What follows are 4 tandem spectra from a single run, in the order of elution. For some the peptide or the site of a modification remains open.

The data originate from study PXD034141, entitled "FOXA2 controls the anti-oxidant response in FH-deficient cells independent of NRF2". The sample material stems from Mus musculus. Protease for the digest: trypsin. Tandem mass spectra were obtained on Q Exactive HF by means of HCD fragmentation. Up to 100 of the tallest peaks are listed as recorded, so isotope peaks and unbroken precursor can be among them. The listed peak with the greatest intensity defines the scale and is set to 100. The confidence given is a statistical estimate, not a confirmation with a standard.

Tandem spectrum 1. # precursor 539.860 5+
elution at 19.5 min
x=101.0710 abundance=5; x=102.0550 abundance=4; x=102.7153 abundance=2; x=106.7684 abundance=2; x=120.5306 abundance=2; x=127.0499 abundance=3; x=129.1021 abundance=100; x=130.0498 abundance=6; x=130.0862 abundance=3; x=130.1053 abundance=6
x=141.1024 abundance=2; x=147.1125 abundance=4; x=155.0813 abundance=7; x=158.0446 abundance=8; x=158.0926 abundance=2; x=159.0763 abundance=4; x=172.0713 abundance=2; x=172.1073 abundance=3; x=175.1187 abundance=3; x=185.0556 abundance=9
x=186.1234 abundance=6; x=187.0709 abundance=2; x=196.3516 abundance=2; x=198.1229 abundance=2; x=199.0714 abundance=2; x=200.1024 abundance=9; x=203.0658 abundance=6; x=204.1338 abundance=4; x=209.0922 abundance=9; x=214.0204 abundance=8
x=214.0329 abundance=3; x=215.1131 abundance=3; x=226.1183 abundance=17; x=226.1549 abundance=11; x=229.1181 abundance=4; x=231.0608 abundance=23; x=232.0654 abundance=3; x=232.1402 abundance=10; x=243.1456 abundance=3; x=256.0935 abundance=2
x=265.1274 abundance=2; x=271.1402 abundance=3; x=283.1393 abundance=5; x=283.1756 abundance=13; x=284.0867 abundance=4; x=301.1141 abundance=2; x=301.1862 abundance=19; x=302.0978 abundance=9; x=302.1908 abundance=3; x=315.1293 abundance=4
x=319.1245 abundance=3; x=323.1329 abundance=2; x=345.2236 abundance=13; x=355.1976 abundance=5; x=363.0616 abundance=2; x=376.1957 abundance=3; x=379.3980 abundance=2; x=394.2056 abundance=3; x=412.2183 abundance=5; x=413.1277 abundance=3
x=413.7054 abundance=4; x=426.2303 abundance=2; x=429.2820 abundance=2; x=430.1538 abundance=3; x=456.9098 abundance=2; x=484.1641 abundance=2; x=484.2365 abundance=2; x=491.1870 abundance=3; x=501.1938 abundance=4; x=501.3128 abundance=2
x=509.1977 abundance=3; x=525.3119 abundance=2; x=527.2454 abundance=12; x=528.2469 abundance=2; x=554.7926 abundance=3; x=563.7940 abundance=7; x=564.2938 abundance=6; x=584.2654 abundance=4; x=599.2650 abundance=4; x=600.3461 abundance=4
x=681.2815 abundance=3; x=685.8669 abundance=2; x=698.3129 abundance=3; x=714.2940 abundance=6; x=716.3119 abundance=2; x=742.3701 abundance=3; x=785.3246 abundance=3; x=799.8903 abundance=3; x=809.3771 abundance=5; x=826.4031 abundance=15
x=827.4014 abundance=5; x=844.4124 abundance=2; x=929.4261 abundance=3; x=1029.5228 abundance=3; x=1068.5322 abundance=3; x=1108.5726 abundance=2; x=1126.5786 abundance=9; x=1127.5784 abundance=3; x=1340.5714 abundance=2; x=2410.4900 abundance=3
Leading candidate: LN(deam)DAQAPKEEDNN(deam)KPGKEDGNKPGK
Confidence: low, 45%
Competing matches: LN(deam)DAQAPKEEDN(deam)NKPGKEDGNKPGK - low, 40%; something unlisted - very low, 15%
Positional isomers that this scan does not fully resolve.
Source protein: Immunoglobulin G-binding protein A (spa, P38507)
Annotated peaks (first sequence): 129.10 -> y1-H2O+, 301.19 -> y3+, 826.40 -> y8-H2O+, 283.18 -> y3-H2O+, 1126.58 -> y11+, 563.79 -> y11++, 130.11 -> y1-H2O+ iso1, 564.29 -> y11++ iso1, 186.12 -> y2-H2O+, 101.07 -> immonium Q, 827.40 -> y8-H2O+ iso1, 147.11 -> y1+, 600.35 -> y6+, 102.06 -> immonium E, 204.13 -> y2+, 413.71 -> y8-H2O++, 229.12 -> b2+, 1127.58 -> y11+ iso1, 554.79 -> y11-H2O++, 376.20 -> y11+++, 799.89 -> y15++, 130.09 -> y1-NH3+, 302.19 -> y3+ iso1, 742.37 -> y14++, 1029.52 -> y10+, 1108.57 -> y11-H2O+, 429.28 -> y4+, 844.41 -> y8+

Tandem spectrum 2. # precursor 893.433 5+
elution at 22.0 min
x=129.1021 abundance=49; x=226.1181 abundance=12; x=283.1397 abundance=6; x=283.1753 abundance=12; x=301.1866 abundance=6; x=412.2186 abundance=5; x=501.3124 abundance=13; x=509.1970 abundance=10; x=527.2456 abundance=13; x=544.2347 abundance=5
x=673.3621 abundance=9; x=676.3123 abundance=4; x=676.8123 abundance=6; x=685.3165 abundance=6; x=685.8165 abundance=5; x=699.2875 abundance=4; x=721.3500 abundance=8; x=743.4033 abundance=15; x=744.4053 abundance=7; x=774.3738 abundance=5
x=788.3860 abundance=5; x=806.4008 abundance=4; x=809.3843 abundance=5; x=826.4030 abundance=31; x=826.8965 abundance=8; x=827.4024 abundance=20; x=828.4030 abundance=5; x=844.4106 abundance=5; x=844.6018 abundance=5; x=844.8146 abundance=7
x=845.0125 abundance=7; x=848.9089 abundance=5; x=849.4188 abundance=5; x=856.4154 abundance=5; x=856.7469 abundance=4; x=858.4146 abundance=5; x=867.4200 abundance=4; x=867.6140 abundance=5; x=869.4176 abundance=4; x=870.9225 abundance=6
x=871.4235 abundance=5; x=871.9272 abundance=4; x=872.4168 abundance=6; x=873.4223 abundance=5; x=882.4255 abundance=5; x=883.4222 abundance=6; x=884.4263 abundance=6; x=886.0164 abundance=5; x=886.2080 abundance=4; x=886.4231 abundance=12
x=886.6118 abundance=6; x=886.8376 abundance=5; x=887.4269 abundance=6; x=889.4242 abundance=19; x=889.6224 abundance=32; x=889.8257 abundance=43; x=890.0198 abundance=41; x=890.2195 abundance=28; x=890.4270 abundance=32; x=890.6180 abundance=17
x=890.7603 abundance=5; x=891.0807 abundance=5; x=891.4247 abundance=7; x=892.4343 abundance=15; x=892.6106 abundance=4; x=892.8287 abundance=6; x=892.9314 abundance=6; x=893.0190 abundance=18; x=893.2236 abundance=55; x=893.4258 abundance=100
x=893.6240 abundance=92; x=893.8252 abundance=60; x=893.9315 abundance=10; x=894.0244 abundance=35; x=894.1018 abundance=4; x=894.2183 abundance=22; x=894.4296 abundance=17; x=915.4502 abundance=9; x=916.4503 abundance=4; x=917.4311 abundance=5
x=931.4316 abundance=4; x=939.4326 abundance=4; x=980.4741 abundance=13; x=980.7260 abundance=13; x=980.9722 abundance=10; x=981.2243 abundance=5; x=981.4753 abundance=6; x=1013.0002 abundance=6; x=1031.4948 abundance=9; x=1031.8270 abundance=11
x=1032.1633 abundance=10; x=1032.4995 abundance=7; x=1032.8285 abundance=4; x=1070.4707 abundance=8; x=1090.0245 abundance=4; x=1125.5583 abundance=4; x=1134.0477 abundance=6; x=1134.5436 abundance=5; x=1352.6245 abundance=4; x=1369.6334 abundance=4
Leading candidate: unknown

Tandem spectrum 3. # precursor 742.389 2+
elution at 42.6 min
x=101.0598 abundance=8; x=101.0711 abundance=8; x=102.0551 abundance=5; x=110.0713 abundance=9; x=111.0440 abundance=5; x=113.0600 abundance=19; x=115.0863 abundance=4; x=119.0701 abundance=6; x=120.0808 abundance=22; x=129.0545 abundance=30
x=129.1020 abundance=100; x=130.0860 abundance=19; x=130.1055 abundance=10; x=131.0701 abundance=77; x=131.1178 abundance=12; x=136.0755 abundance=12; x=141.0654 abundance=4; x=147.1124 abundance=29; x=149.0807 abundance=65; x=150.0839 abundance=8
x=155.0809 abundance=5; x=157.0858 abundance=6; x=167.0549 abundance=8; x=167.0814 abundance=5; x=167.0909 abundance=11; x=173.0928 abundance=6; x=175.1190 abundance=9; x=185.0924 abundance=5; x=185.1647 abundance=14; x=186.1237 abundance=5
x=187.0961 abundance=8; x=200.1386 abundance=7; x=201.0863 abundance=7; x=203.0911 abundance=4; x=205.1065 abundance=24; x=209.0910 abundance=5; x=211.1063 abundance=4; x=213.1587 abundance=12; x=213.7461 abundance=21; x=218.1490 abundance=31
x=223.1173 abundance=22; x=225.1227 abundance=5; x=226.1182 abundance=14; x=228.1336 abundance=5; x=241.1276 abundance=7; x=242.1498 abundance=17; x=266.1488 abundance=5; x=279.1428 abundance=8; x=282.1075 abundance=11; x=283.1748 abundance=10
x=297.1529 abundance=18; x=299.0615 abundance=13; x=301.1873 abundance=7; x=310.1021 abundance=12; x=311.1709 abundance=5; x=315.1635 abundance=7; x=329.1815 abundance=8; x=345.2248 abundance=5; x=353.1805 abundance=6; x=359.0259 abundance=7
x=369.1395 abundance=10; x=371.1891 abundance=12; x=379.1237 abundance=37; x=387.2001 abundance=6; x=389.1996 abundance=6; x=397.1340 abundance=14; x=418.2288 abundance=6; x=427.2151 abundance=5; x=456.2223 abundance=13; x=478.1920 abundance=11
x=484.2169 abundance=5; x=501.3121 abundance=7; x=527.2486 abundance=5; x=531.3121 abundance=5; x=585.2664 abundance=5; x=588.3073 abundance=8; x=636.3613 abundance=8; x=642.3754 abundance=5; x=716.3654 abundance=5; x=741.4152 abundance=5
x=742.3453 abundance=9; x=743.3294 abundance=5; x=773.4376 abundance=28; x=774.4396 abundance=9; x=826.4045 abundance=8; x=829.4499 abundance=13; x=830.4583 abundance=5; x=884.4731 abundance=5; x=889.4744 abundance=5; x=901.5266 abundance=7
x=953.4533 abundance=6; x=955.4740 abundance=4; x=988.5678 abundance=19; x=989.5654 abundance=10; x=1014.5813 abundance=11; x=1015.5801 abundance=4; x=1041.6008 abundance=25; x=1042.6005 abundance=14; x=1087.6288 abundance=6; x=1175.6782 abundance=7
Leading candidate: D(-h2o)DPSVSKEILAEAK
Confidence: low, 45%
Competing matches: DD(-h2o)PSVSKEILAEAK - low, 45%
Positional isomers that this scan does not fully resolve.
Source protein: Immunoglobulin G-binding protein A (spa, P38507)
Annotated peaks (first sequence): 129.10 -> y1-H2O+, 379.12 -> b4-H2O+, 218.15 -> y2+, 147.11 -> y1+, 773.44 -> y7+, 130.09 -> y1-NH3+, 988.57 -> y9+, 397.13 -> b4+, 310.10 -> b3+, 371.19 -> int PSVS, 478.19 -> b5-H2O+, 282.11 -> a3+, 989.57 -> y9+ iso1, 369.14 -> a4+, 130.11 -> y1-H2O+ iso1, 774.44 -> y7+ iso1, 636.36 -> y12++, 329.18 -> y3-H2O+, 901.53 -> y8+, 200.14 -> y2-H2O+, 953.45 -> b9+, 1087.63 -> y10+, 418.23 -> y4+, 102.06 -> immonium E, 531.31 -> y5+

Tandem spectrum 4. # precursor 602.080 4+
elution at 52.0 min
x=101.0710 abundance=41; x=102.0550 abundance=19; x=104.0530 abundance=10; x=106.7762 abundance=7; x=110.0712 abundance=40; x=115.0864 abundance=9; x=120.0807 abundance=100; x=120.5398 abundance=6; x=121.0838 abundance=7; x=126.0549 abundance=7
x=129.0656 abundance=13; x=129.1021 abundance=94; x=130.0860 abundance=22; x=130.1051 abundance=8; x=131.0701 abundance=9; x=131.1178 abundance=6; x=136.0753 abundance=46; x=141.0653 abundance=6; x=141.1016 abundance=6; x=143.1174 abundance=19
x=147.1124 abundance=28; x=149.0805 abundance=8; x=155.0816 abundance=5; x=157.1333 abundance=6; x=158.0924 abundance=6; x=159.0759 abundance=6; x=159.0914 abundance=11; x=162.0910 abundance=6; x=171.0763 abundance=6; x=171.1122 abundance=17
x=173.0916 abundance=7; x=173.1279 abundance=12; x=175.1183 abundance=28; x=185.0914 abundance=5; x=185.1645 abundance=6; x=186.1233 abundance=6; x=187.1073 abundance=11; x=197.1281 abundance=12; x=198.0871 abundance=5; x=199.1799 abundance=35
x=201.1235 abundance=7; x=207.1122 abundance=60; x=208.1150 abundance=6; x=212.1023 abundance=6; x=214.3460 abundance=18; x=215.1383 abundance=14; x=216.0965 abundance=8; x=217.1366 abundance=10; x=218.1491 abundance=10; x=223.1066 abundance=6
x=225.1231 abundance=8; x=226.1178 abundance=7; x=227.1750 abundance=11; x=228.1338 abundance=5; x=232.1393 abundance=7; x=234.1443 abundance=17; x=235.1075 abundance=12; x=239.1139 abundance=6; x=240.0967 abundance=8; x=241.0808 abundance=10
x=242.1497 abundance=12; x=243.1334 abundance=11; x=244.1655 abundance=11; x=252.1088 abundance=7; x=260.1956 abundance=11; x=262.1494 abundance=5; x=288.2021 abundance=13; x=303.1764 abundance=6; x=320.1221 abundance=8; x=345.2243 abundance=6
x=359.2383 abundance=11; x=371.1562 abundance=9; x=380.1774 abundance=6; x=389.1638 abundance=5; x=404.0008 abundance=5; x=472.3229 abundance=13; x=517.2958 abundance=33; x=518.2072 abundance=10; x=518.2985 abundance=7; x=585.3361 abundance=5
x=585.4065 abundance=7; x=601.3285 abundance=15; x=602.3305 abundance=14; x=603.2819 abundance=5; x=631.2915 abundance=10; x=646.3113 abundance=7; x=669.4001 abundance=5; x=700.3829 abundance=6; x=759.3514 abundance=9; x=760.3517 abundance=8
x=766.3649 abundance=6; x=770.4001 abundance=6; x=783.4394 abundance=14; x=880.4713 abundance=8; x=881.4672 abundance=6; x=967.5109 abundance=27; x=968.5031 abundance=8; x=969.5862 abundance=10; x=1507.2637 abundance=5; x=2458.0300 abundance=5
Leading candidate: HNHELQLLQQGHQQQLLALR via the M+1 peak
Confidence: fairly high, 95%
Modified residues: none
Explained intensity: 21%
Source protein: Pericentrin (Pcnt, P48725)
Annotated peaks: 101.07 -> immonium Q, 110.07 -> immonium H, 175.12 -> y1+, 967.51 -> b8-H2O+, 102.06 -> immonium E, 472.32 -> y4+, 288.20 -> y2+, 359.24 -> y3+, 631.29 -> b5+, 969.59 -> y8+, 518.21 -> b4+, 371.16 -> b3-H2O+, 759.35 -> b6+, 760.35 -> b6+ iso1, 252.11 -> b2+, 585.41 -> y5+, 380.18 -> b6++, 158.09 -> y1-NH3+, 389.16 -> b3+